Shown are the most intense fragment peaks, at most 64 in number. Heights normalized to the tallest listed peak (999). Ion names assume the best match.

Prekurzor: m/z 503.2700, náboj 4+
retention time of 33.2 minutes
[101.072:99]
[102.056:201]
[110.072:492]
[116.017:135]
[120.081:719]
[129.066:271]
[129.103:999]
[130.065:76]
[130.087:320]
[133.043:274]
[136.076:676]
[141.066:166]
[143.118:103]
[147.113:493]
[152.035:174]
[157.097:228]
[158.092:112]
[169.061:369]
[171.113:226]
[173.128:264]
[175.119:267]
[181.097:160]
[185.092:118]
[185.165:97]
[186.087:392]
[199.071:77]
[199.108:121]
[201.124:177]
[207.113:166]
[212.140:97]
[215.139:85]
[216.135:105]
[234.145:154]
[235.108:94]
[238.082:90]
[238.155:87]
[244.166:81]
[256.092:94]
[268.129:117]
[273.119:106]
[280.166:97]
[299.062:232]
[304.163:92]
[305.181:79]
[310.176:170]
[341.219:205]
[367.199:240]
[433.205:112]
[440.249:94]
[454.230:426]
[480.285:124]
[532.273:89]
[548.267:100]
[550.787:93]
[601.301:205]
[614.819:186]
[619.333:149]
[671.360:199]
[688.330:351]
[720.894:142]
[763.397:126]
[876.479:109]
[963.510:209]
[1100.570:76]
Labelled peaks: 147.113 -> y1 +K | 234.145 -> y2 +S | 305.181 -> y3 +A | 548.267 -> y5 +NE | 763.397 -> y7 +SK | 876.479 -> y8 +L | 963.510 -> y9 +S | 1100.570 -> y10 +H | 550.787 -> y10^2 | 614.819 -> y12^2 +GA | 671.360 -> y13^2 +L | 720.894 -> y14^2 +V | 186.087 -> b2 +GQ | 273.119 -> b3 +S | 129.103 -> y1-18 | 130.087 -> y1-17 | 216.135 -> y2-18 | 169.061 -> b2-17 | 256.092 -> b3-17 | 158.092 -> a2 | 341.219 -> VLGA internal | 101.072 -> Imm-Q | 102.056 -> Imm-E | 110.072 -> Imm-H
Possible sequences:
#1 GQSPTVVLGAHSLSKNEASK: secure, 99%
Modified residues: none
Matched intensity: 42%
Backbone bonds with an ion: 13 of 19
Measured neutral mass: 2009.051 Da

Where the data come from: Sample origin: Homo sapiens. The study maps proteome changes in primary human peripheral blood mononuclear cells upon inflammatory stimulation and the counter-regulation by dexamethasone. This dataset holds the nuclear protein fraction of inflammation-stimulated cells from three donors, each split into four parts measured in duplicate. Sample details: material: peripheral blood mononuclear cells; treatment: inflammatory stimulation; extract: nuclear proteins; method: Q Exactive LC-MS/MS. Enzyme used for proteolysis: trypsin. Peptides were fragmented with HCD.